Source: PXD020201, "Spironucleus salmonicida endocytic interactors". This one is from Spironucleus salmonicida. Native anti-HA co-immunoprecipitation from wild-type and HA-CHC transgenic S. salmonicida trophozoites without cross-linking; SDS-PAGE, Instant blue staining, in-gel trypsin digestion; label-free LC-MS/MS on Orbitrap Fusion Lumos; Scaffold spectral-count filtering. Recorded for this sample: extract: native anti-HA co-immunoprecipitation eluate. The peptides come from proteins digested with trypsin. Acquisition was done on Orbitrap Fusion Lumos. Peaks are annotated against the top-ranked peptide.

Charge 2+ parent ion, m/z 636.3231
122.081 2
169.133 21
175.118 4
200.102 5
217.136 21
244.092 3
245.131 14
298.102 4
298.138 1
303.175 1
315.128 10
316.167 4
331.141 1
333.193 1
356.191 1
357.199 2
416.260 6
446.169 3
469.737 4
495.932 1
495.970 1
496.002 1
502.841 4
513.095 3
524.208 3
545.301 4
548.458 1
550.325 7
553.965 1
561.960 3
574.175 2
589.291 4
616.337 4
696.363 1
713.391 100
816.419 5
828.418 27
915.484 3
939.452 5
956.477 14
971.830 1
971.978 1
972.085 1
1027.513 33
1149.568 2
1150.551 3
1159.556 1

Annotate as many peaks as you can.
- y1, 175.12
- int. AQ, 200.10
- a2, 217.14
- int. QD, 244.09
- b2, 245.13
- int. PAE, 298.14
- y2, 303.18
- int. AQD, 315.13
- b3, 316.17
- int. MAQ, 331.14
- y6^2, 357.20
- y3, 416.26
- int. MAQD, 446.17
- y8-18^2, 469.74
- y4, 545.30
- y5, 616.34
- y6-17, 696.36
- y6, 713.39
- y7, 828.42
- y8-17, 939.45
- y8, 956.48
- y9, 1027.51

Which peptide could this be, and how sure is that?
LMAQDPAELQR (almost certain)

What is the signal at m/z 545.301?
For m/z 545.301, the assignment is y4: the last 4 residues (ELQR), charge 1+.

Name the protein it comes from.
Uncharacterized protein (SS50377_16867, V6LG06), residues 310 to 320; the same sequence is also encoded elsewhere (other genes: 4).

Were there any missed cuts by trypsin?
No missed cleavages.

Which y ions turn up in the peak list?
y1, y2, y3, y4, y5, y6, y7, y8 and y9.